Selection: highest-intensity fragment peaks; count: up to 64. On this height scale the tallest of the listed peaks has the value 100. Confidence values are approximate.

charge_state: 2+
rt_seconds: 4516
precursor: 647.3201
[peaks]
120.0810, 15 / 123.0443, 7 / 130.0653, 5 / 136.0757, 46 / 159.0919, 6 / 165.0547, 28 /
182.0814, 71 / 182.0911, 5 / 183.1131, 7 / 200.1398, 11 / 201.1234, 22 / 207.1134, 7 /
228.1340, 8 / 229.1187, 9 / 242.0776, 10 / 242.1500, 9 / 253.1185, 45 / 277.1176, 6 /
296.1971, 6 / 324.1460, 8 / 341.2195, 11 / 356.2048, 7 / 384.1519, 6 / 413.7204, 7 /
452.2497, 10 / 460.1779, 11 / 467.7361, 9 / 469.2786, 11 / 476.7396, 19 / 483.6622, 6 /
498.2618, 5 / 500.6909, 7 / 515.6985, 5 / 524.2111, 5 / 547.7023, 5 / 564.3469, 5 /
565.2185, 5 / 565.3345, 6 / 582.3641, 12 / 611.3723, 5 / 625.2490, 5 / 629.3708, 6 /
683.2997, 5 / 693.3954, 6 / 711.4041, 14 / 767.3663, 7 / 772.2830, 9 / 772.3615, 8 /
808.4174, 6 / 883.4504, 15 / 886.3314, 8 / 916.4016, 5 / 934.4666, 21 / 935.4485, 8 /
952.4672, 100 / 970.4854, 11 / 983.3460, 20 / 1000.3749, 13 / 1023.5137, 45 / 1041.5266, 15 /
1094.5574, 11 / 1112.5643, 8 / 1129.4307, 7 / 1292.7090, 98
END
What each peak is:
y1 182.0814
y2 253.1185
b2 228.1340
b3 341.2195
b4 469.2786
b5 582.3641
b6 711.4041
b8 883.4504
b9 970.4854
b10 1041.5266
b11 1112.5643
y6-H2O 565.2185
b4-NH3 452.2497
b5-H2O 564.3469
b5-NH3 565.3345
b6-H2O 693.3954
b7-H2O 808.4174
b9-H2O 952.4672
b10-H2O 1023.5137
b11-H2O 1094.5574
a2 200.1398
int. IQ 242.1500
Y immonium 136.0757
Ranked matches:
- QVIQLEDGSAAY | 99%
PTMs: none | Chemical formula: C56H88N14O21 | Calculated mass: 1292.6248 Da | Precursor mass error: +0.6 ppm | Explained intensity: 51% | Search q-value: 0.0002 | Protein's organism: Homo sapiens
Likely interfering peptide: WHDWM[Oxidation]NNQF [z=2] - b2 324.1460, b4 625.2490, b5 772.2830, b6 886.3314, b7 1000.3749

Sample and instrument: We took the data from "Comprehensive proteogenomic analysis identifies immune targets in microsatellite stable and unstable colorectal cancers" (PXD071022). The sample is from Homo sapiens. Conditions of this sample: material: primary tumor tissue (colon); clinical group: colorectal adenocarcinoma; extract: HLA class I peptides (W6/32 immunoprecipitation). The peptides went into the measurement without being digested by a protease. MS/MS acquired on Orbitrap Ascend.